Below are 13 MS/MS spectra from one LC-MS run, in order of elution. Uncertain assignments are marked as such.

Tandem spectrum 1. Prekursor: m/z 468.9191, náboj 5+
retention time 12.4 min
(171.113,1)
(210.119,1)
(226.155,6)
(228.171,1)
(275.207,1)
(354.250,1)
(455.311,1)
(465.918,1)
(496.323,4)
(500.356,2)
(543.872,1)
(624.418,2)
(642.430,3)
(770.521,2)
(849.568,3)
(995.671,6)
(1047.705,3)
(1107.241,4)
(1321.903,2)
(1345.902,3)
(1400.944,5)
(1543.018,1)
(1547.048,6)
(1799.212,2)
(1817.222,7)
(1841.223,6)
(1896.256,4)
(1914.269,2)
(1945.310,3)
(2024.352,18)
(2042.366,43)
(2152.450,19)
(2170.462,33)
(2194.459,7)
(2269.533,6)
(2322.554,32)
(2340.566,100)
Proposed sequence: AVKPKAAKPKVVKPKKAAPKKK
Confidence: favoured
Other candidates: KAVKPKAAKPKVVKPKKAAPKK (outside chance)
Fragment assignments (top candidate):
| m/z | ion |
|---|---|
| 275.207 | y2 +KK |
| 500.356 | y4 +PK |
| 642.430 | y6 +AA |
| 770.521 | y7 +K |
| 995.671 | y9 +PK |
| 1321.903 | y12 +VVK |
| 1547.048 | y14 +PK |
| 1817.222 | y17 +AAK |
| 1945.310 | y18 +K |
| 2042.366 | y19 +P |
| 2170.462 | y20 +K |
| 2269.533 | y21 +V |
| 171.113 | b2 +AV |
| 1345.902 | b13 |
| 1841.223 | b18 |
| 2194.459 | b21 +PKK |
| 2340.566 | prec |
| 354.250 | int. KPK |
| 496.323 | int. PKAAK |

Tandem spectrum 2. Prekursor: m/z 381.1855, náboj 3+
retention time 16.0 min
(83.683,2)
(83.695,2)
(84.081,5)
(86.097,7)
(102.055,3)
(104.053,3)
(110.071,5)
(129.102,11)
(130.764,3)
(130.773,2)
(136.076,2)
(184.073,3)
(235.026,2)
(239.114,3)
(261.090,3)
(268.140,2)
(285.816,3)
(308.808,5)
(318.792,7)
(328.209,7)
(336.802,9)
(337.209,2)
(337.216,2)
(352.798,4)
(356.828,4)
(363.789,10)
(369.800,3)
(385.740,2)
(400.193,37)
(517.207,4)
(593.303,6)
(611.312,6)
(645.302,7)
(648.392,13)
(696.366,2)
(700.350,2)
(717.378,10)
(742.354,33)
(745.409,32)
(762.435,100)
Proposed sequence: QRDPKTHEM
Confidence: probable
Fragment assignments:
| m/z | ion |
|---|---|
| 517.207 | y4 |
| 645.302 | y5 +K |
| 742.354 | y6 +P |
| 400.193 | b3 +QRD |
| 261.090 | y2-18 |
| 268.140 | b2-17 |
| 593.303 | int. PKTHE |
| 84.081 | immonium K-17 |
| 102.055 | immonium E |
| 104.053 | immonium M |
| 110.071 | immonium H |

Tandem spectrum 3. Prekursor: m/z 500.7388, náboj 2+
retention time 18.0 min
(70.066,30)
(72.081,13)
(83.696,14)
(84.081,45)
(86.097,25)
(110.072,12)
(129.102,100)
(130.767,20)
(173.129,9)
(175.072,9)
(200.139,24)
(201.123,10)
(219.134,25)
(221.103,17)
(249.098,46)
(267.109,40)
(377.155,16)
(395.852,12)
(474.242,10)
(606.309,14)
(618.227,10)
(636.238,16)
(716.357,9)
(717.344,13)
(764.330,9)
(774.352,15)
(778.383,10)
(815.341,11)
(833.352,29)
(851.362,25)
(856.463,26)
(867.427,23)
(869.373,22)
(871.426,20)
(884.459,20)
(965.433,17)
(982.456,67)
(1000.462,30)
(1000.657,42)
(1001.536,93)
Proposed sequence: EHQDGSKSL
Confidence: secure
Fragment assignments:
| m/z | ion |
|---|---|
| 219.134 | y2 +SL |
| 606.309 | y6 |
| 871.426 | y8 +HQ |
| 267.109 | b2 +EH |
| 869.373 | b8 |
| 201.123 | y2-18 |
| 716.357 | y7-18 |
| 717.344 | y7-17 |
| 249.098 | b2-18 |
| 377.155 | b3-18 |
| 636.238 | b6-18 |
| 764.330 | b7-18 |
| 851.362 | b8-18 |
| 1000.462 | prec |
| 84.081 | immonium K-17 |
| 86.097 | immonium L/I |
| 110.072 | immonium H |

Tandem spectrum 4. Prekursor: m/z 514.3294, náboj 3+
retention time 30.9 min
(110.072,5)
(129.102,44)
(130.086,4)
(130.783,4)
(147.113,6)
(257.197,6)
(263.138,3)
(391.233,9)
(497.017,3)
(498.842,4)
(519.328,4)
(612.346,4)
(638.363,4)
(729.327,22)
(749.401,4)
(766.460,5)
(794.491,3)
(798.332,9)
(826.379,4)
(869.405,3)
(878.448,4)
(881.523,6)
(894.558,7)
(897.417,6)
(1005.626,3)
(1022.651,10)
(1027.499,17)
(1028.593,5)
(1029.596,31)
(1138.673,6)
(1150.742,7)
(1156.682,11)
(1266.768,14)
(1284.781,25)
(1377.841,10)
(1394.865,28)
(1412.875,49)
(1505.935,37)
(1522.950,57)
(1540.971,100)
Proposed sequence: KKKKFSFKKPFK
Confidence: secure
Fragment assignments:
| m/z | ion |
|---|---|
| 147.113 | y1 +K |
| 391.233 | y3 +PF |
| 519.328 | y4 +K |
| 794.491 | y6 +FK |
| 881.523 | y7 +S |
| 1028.593 | y8 +F |
| 1156.682 | y9 +K |
| 1284.781 | y10 +K |
| 1412.875 | y11 +K |
| 257.197 | b2 +KK |
| 129.102 | b2^2+ |
| 894.558 | b7 |
| 1022.651 | b8 +K |
| 1150.742 | b9 +K |
| 1394.865 | b11 +PF |
| 130.086 | y1-17 |
| 1138.673 | y9-18 |
| 1266.768 | y10-18 |
| 1005.626 | b8-17 |
| 1377.841 | b11-17 |
| 1540.971 | prec |

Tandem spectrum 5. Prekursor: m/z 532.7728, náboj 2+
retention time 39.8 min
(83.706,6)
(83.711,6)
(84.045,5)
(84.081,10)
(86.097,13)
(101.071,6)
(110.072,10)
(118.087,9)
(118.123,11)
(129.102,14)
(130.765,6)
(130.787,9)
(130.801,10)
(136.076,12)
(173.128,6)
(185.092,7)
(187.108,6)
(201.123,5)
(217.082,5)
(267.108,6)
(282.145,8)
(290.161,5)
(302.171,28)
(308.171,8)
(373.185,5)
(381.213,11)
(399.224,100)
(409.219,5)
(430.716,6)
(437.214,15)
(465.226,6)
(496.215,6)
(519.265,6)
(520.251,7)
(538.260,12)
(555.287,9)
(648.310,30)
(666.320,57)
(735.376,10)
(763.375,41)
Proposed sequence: GLHETQPPSV
Confidence: secure
Fragment assignments:
| m/z | ion |
|---|---|
| 118.087 | y1 +V |
| 302.171 | y3 +PS |
| 399.224 | y4 +P |
| 308.171 | b3 +GLH |
| 437.214 | b4 +E |
| 538.260 | b5 +T |
| 666.320 | b6 +Q |
| 763.375 | b7 +P |
| 430.716 | b8^2+ +P |
| 187.108 | y2-18 |
| 381.213 | y4-18 |
| 290.161 | b3-18 |
| 520.251 | b5-18 |
| 648.310 | b6-18 |
| 373.185 | b7-18^2+ |
| 465.226 | b9-18^2+ |
| 409.219 | a4 |
| 735.376 | a7 |
| 185.092 | int. PS |
| 267.108 | int. HE |
| 282.145 | int. PPS |
| 496.215 | int. HETQ |
| 84.045 | immonium E-18 |
| 86.097 | immonium L/I |
| 101.071 | immonium Q |
| 110.072 | immonium H |

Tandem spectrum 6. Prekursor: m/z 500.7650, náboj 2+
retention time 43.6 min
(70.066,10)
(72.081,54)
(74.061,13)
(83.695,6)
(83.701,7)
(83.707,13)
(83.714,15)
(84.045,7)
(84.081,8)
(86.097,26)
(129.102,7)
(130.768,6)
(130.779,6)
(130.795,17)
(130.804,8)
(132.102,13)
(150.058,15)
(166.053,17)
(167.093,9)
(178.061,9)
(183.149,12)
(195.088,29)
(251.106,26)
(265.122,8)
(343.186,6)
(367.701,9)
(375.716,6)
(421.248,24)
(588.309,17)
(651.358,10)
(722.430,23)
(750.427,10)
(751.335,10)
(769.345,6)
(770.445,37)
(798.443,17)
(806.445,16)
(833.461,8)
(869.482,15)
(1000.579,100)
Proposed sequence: GHSKLQVTM
Confidence: secure
Fragment assignments:
| m/z | ion |
|---|---|
| 150.058 | y1 +M |
| 251.106 | y2 +T |
| 806.445 | y7 |
| 195.088 | b2 +GH |
| 651.358 | b6 |
| 750.427 | b7 +V |
| 375.716 | b7^2+ |
| 833.461 | b8-18 |
| 167.093 | a2 |
| 722.430 | a7 |
| 72.081 | immonium V |
| 74.061 | immonium T |
| 84.045 | immonium Q-17 |
| 84.081 | immonium K-17 |
| 86.097 | immonium L/I |

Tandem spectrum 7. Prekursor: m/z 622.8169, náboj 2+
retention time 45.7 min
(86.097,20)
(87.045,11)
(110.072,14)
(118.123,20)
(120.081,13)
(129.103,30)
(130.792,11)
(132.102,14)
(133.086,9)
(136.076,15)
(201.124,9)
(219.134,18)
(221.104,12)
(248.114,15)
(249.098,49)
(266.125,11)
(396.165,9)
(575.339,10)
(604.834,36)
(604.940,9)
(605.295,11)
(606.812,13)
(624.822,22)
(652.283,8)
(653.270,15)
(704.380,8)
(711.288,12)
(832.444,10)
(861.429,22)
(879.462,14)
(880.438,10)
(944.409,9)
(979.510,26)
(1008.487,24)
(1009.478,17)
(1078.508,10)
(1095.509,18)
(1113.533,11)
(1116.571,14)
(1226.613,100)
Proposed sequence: QHFQEKVESL
Confidence: secure
Fragment assignments:
| m/z | ion |
|---|---|
| 132.102 | y1 +L |
| 219.134 | y2 +S |
| 575.339 | y5 +KVE |
| 704.380 | y6 +E |
| 832.444 | y7 +Q |
| 979.510 | y8 +F |
| 1116.571 | y9 +H |
| 266.125 | b2 +QH |
| 1113.533 | b9 |
| 201.124 | y2-18 |
| 248.114 | b2-18 |
| 249.098 | b2-17 |
| 396.165 | b3-17 |
| 652.283 | b5-18 |
| 653.270 | b5-17 |
| 880.438 | b7-17 |
| 1008.487 | b8-18 |
| 1009.478 | b8-17 |
| 86.097 | immonium L/I |
| 110.072 | immonium H |
| 120.081 | immonium F |

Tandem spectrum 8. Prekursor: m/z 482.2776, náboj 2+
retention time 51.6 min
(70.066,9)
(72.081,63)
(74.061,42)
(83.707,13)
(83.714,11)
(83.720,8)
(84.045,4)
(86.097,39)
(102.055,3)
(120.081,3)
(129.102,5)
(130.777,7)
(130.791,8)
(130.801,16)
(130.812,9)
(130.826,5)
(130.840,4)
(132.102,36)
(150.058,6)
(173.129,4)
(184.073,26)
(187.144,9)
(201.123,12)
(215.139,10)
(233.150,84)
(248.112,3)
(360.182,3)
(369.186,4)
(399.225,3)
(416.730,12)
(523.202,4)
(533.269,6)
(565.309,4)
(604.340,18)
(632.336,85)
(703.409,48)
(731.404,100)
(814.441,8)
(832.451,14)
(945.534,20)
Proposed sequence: TRTSSVVTL
Confidence: secure
Fragment assignments:
| m/z | ion |
|---|---|
| 132.102 | y1 +L |
| 233.150 | y2 +T |
| 533.269 | b5 |
| 632.336 | b6 +V |
| 731.404 | b7 +V |
| 832.451 | b8 +T |
| 416.730 | b8^2+ |
| 215.139 | y2-18 |
| 814.441 | b8-18 |
| 74.061 | a1 |
| 604.340 | a6 |
| 703.409 | a7 |
| 173.129 | int. VT-28 |
| 201.123 | int. VT |
| 72.081 | immonium V |
| 86.097 | immonium L/I |

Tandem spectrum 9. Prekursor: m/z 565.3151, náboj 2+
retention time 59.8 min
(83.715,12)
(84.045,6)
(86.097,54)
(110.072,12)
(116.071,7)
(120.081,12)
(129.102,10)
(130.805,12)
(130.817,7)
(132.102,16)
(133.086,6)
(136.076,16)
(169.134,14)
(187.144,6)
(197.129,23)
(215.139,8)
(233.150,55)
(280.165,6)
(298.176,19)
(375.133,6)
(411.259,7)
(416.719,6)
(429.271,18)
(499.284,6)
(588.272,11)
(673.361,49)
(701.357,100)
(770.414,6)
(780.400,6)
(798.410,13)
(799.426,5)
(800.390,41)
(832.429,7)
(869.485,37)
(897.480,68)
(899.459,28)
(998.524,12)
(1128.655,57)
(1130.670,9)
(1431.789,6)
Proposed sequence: TREGGSIPVTL
Confidence: secure
Fragment assignments:
| m/z | ion |
|---|---|
| 132.102 | y1 +L |
| 233.150 | y2 +T |
| 429.271 | y4 +PV |
| 588.272 | b6 |
| 701.357 | b7 +I |
| 798.410 | b8 +P |
| 897.480 | b9 +V |
| 998.524 | b10 +T |
| 215.139 | y2-18 |
| 411.259 | y4-18 |
| 780.400 | b8-18 |
| 673.361 | a7 |
| 770.414 | a8 |
| 869.485 | a9 |
| 169.134 | int. PV-28 |
| 197.129 | int. PV |
| 280.165 | int. SIP-18 |
| 298.176 | int. SIP |
| 84.045 | immonium E-18 |
| 86.097 | immonium L/I |

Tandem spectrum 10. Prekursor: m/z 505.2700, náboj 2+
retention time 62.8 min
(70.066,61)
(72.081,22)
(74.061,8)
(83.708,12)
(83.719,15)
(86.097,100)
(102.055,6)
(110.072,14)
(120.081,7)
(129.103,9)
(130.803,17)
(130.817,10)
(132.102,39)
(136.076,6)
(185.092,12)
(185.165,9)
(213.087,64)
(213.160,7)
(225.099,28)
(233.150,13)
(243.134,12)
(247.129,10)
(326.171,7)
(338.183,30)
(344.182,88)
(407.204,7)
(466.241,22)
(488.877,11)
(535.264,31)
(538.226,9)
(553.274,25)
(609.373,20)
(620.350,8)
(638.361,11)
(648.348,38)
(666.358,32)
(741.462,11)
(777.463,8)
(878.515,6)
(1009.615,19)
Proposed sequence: SHIQSLPDL
Confidence: secure
Fragment assignments:
| m/z | ion |
|---|---|
| 132.102 | y1 +L |
| 247.129 | y2 +D |
| 344.182 | y3 +P |
| 225.099 | b2 +SH |
| 338.183 | b3 +I |
| 466.241 | b4 +Q |
| 553.274 | b5 +S |
| 666.358 | b6 +L |
| 326.171 | y3-18 |
| 535.264 | b5-18 |
| 648.348 | b6-18 |
| 638.361 | a6 |
| 185.092 | int. PD-28 |
| 213.087 | int. PD |
| 70.066 | immonium P |
| 86.097 | immonium L/I |
| 110.072 | immonium H |

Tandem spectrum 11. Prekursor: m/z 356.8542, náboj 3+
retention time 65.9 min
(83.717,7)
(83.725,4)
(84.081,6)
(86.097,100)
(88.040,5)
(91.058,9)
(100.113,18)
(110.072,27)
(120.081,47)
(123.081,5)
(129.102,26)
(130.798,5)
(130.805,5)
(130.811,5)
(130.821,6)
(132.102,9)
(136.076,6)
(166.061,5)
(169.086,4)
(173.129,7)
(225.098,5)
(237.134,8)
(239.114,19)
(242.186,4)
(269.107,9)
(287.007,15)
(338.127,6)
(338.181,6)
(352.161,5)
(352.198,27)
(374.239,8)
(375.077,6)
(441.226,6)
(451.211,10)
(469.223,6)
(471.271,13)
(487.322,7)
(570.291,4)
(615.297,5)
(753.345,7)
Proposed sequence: THLFDVHSL
Confidence: secure
Fragment assignments:
| m/z | ion |
|---|---|
| 132.102 | y1 +L |
| 570.291 | y5 |
| 239.114 | b2 +TH |
| 352.198 | b3 +L |
| 338.181 | y3-18 |
| 225.098 | int. HS |
| 237.134 | int. VH |
| 352.161 | int. DVH |
| 86.097 | immonium L/I |
| 88.040 | immonium D |
| 110.072 | immonium H |
| 120.081 | immonium F |

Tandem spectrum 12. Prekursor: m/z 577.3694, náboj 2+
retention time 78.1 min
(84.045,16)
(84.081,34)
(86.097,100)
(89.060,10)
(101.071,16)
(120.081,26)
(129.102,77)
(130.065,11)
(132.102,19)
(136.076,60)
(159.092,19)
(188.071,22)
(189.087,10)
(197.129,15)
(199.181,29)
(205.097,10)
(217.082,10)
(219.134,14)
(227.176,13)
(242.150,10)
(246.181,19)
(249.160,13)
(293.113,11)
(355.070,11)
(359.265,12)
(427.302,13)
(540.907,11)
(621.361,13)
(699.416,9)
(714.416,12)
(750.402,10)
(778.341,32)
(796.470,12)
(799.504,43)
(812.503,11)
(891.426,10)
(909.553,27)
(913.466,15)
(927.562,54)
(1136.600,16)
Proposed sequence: ILQSTRLPLI
Confidence: secure
Fragment assignments:
| m/z | ion |
|---|---|
| 132.102 | y1 +I |
| 799.504 | y7 |
| 927.562 | y8 +Q |
| 227.176 | b2 +IL |
| 699.416 | b6 |
| 812.503 | b7 +L |
| 909.553 | b8 +P |
| 199.181 | a2 |
| 84.045 | immonium Q-17 |
| 86.097 | immonium L/I |
| 101.071 | immonium Q |
Probable co-eluting peptide: QLYEFDIKV (2+), giving b2 242.150, y2 246.181, y3 359.265, y5 621.361, y6 750.402, y7 913.466

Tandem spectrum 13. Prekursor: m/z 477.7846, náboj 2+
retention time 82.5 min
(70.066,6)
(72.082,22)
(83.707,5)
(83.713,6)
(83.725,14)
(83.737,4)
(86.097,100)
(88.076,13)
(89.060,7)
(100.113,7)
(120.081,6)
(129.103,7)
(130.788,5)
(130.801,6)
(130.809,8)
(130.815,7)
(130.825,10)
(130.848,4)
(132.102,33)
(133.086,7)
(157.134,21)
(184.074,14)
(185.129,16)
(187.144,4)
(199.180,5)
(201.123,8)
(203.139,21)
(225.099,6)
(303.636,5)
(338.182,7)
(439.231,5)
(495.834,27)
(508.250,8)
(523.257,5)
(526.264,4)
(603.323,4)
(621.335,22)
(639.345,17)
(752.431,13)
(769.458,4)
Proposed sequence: SHLTSLLAL
Confidence: secure
Fragment assignments:
| m/z | ion |
|---|---|
| 132.102 | y1 +L |
| 203.139 | y2 +A |
| 225.099 | b2 +SH |
| 338.182 | b3 +L |
| 439.231 | b4 +T |
| 526.264 | b5 +S |
| 639.345 | b6 +L |
| 752.431 | b7 +L |
| 185.129 | y2-18 |
| 508.250 | b5-18 |
| 621.335 | b6-18 |
| 201.123 | int. SL |
| 86.097 | immonium L/I |

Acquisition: The sample comes from Homo sapiens. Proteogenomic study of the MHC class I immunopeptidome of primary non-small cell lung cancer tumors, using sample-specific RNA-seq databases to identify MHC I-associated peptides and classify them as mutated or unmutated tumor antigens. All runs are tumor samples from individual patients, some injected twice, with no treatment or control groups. The sample: material: lung tumor tissue; clinical group: non-small cell lung carcinoma; extract: MHC class I immunoprecipitation (W6/32), eluted peptides. The analysis was done without digesting the sample with a protease. Instrument of acquisition: orbitrap.